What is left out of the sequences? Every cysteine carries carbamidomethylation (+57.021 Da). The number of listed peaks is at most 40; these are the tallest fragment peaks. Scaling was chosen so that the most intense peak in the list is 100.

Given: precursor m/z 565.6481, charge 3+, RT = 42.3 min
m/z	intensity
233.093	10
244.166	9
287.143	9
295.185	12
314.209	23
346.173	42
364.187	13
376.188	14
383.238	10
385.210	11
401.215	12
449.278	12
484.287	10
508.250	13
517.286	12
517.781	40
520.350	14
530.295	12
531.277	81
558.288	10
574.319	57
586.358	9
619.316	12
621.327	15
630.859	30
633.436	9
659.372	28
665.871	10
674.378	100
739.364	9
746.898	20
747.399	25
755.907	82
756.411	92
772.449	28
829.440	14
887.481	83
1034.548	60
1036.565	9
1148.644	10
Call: ALYSLLFDLKPDTAK - near certain
Theoretical neutral mass: 1693.9291 Da | Explained intensity: 79% | Precursor neutral mass: 1693.922 Da
Explained peaks:
314.209  int(SLL)
346.173  int(LYS-H2O)
364.187  int(LYS)
376.188  int(LFD)
517.781  y9²⁺
530.295  b5-H2O
531.277  y5
574.319  y10²⁺
630.859  y11²⁺
659.372  y6
665.871  y12-NH3²⁺
674.378  y12²⁺
746.898  y13-H2O²⁺
747.399  y13-NH3²⁺
755.907  y13²⁺
756.411  y13²⁺+i
772.449  y7
887.481  y8
1034.548  y9
1036.565  b9

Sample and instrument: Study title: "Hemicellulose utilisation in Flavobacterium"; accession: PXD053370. Organism of origin: Flavobacterium sp. F52. Recorded for this sample: material: whole cells; medium: minimal A medium with glucose. Proteolysis: trypsin. Mass spectrometer used: Orbitrap Fusion.